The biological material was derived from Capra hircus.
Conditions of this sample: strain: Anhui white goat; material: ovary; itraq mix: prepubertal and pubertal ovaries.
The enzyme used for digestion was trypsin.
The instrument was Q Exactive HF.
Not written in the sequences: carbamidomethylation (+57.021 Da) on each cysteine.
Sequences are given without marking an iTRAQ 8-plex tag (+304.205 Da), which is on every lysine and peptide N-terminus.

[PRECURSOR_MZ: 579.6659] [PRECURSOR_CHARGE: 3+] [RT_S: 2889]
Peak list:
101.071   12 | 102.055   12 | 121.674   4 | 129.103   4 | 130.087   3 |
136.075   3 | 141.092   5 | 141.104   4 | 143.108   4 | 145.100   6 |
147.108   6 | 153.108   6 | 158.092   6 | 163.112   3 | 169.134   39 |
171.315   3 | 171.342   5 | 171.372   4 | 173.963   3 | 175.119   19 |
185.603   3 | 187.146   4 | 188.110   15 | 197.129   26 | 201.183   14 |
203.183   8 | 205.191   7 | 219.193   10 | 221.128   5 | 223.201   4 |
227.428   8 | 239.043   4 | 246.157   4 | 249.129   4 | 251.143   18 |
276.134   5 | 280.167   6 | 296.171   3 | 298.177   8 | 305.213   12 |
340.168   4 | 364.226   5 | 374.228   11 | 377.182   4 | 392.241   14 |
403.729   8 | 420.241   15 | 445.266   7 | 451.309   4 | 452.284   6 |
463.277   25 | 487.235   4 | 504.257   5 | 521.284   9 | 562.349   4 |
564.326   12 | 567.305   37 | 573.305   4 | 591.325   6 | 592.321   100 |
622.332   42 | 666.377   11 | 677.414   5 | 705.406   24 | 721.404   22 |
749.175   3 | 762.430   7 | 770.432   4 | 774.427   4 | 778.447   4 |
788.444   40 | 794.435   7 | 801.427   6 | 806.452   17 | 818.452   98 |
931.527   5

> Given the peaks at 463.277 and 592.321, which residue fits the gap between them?
The peaks are 129.044 apart, matching glutamate (E) with residue mass 129.043.

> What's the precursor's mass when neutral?
1735.976 Da. Working: subtract the proton mass 1.00728 from the m/z, then multiply by 3.

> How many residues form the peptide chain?
Length: 13 residues.

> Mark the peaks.
Q immonium 101.071, E immonium 102.055, y1-NH3+ 158.092, int(PV-CO) 169.134, y1+ 175.119, int(PV) 197.129, y2+ 246.157, int(FQ) 276.134, int(PVT-H2O) 280.167, int(PVT) 298.177, intact tag 305.213, int(TFQ) 377.182, b1+ 392.241, b2-H2O+ 445.266, b2+ 463.277, y4-NH3+ 504.257, y4+ 521.284, a3+ 564.326, int(PVTFQ) 573.305, b3+ 592.321, y5+ 622.332, a4+ 677.414, b4+ 705.406, y6+ 721.404, b5-H2O+ 788.444, y7-NH3+ 801.427, b5+ 806.452, y7+ 818.452, y8+ 931.527

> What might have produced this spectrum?
SAEITIPVTFQAR, 99%

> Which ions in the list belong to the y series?
y1, y2, y4, y5, y6, y7 and y8.

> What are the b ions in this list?
b1, b2, b3, b4 and b5.

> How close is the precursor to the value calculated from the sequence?
m/z calculated: 579.6665. Resulting error: -1.0 ppm.

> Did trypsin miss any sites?
Zero missed sites.